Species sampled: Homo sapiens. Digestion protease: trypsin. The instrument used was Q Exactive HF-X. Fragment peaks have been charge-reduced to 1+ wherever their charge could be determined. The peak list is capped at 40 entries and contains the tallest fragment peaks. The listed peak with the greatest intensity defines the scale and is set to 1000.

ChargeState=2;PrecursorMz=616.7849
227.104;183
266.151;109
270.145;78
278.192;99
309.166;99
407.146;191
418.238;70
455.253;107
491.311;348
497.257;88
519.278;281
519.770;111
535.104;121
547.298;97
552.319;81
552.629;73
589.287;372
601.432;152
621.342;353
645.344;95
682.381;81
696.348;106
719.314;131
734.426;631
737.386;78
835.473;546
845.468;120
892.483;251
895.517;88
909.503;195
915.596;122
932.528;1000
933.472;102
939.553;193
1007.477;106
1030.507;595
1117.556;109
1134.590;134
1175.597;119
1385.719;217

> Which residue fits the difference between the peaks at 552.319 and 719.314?
Delta = 166.995; match: serine (S) with phosphorylation (residue mass 166.998).

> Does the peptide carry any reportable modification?
Modified: yes (phosphorylation on S6 and a heavy SILAC label on R11).

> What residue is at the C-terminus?
It is arginine (R).

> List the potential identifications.
1. DSPTLS[+79.9663]NSGIR[+6.0201] - 95%

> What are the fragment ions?
y8-H3PO4^2 418.238
y5 552.319
y6-H3PO4 621.342
y6 719.314
y7-H3PO4 734.426
y8-H3PO4 835.473
y9-H3PO4 932.528
y9 1030.507
y10 1117.556

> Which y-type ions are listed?
y5, y6, y9 and y10.

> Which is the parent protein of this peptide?
Endoplasmic reticulum transmembrane helix translocase (ATP13A1, Q9HD20), residues 898 to 908.

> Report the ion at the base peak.
That's y9-H3PO4 at m/z 932.528, in other words the last 9 residues (PTLSNSGIR), charge 1+ after loss of phosphoric acid.

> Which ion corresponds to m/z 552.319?
The ion observed at m/z 552.319 is y5. It represents the last 5 residues (NSGIR), charge 1+.